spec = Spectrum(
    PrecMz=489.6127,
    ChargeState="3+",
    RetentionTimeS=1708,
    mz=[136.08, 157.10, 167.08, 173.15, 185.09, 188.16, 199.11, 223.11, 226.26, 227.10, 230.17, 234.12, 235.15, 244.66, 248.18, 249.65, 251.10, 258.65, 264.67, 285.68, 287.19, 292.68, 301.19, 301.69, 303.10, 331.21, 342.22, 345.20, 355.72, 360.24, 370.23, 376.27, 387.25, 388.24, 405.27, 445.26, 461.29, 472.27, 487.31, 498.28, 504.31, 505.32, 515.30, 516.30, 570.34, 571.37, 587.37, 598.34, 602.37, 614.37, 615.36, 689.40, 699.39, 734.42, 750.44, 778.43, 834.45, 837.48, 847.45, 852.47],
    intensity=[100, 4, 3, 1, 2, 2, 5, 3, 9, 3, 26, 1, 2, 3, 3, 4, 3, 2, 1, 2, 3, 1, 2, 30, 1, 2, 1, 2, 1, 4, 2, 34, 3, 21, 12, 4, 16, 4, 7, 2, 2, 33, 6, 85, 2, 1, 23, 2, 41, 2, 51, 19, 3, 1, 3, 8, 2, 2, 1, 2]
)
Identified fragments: 376.27 -> y1 +K(+229.16) | 505.32 -> y2 +E | 602.37 -> y3 +P | 301.69 -> y3^2 | 689.40 -> y4 +S | 345.20 -> y4^2 | 852.47 -> y5 +Y | 287.19 -> b1 +(+229.16)-G | 388.24 -> b2 +T | 516.30 -> b3 +Q | 615.36 -> b4 +V | 778.43 -> b5 +Y | 487.31 -> y2-H2O | 292.68 -> y3-H2O^2 | 834.45 -> y5-H2O | 370.23 -> b2-H2O | 498.28 -> b3-H2O | 598.34 -> b4-NH3 | 847.45 -> b6-H2O | 360.24 -> a2 | 587.37 -> a4 | 750.44 -> a5 | 157.10 -> internal SP-CO | 167.08 -> internal SP-H2O | 185.09 -> internal SP | 199.11 -> internal PE-CO | 223.11 -> internal YS-CO | 227.10 -> internal PE | 251.10 -> internal YS | 136.08 -> imm. Y | 230.17 -> intact tag
Likeliest peptide: (+229.16)-GTQVYSPEK(+229.16)
How sure: almost certain
Mods: a TMT 6/10/11-plex tag on the N-terminus and a TMT 6/10/11-plex tag on K9
Theoretical neutral mass: 1465.8182 Da
Precursor error: -1.3 ppm
Share of listed intensity explained: 85%
Cleavages seen: 8 of 8
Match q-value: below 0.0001
From protein: U5 small nuclear ribonucleoprotein 200 kDa helicase (SNRNP200, O75643)
Position in protein: 830-838
Precursor neutral mass: 1465.816 Da

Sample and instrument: Source organism: Homo sapiens. Experimental condition: strain: SaOS-2; material: osteosarcoma cells; tmt mix: MST4 overexpression and empty vector control, three replicates each. The protein sample was treated with trypsin for digestion. Fragmentation by HCD; spectra measured on Orbitrap Fusion.